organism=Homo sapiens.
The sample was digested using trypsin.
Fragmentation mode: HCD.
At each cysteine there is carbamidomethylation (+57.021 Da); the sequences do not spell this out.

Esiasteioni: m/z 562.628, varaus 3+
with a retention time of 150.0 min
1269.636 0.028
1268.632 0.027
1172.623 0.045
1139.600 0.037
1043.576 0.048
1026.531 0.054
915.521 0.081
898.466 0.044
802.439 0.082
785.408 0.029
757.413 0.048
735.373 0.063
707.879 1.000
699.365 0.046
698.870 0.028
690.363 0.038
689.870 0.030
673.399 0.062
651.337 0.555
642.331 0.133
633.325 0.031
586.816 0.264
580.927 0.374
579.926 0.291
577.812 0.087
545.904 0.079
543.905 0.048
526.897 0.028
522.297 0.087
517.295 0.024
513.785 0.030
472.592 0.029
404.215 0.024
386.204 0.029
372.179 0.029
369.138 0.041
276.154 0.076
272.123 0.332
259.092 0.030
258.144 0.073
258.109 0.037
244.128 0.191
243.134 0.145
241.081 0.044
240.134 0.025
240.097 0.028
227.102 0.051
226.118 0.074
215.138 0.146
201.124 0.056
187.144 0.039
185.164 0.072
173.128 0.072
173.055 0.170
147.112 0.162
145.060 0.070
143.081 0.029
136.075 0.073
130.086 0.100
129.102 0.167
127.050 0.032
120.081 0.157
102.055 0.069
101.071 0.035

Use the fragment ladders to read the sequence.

Precursor neutral mass is 1684.862 Da (m/z 562.628, charge state 3+).

Reading from the C-terminal end, the y series starts at water plus a proton (19.018):
y1 147.112: +128.094 = K
y2 276.154: +129.042 = E
y3 404.215: +128.061 = Q
y4 517.295: +113.080 = L/I
y5 673.399: +156.104 = R
y6 802.439: +129.040 = E
y7 915.521: +113.082 = L/I
y8 1043.576: +128.055 = Q
y9 1172.623: +129.047 = E
Whole peptide (MH+) minus the last y ion: 513.25 = a gap of unknown composition

Take a proton (1.007) as the start and read the b series from the N-terminus:
b2 173.055: +172.048 = a gap consistent with D + G
b3 272.123: +99.068 = V

Across the two ladders, b 272.123 to the complement of y 1172.623: 242.13 = a gap consistent with E + L/I, or K + N

The steps fix (172.048 Da)V(242.13 Da)EQLERLQEK, where a mass stands for residues that they leave open. I and L are not distinguished.

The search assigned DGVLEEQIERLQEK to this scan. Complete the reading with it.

172.048 = DG (calculated 172.048)
242.13 = LE (calculated 242.127)
The peptide's calculated mass is 1684.863 Da.

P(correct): 99%
What each peak is: imm Q at 101.071; imm E at 102.055; y1-H2O at 129.102; y1-NH3 at 130.086; a2 at 145.060; y1 at 147.112; b2 at 173.055; int(LE-CO) at 215.138; int(EQ-H2O) at 240.097; int(EE-H2O) at 241.081; int(LE) at 243.134; a3 at 244.128; int(EQ) at 258.109; y2-H2O at 258.144; int(EE) at 259.092; b3 at 272.123; y2 at 276.154; y3-H2O at 386.204; y3 at 404.215; y8-NH3++ at 513.785; y4 at 517.295; y8++ at 522.297; y9-H2O++ at 577.812; y9++ at 586.816; b11-NH3++ at 633.325; y10-H2O++ at 642.331; y10++ at 651.337; y5 at 673.399; y11-H2O++ at 698.870; y11-NH3++ at 699.365; y11++ at 707.879; y12++ at 757.413; y6-NH3 at 785.408; y6 at 802.439; y7 at 915.521; y8 at 1043.576; y9 at 1172.623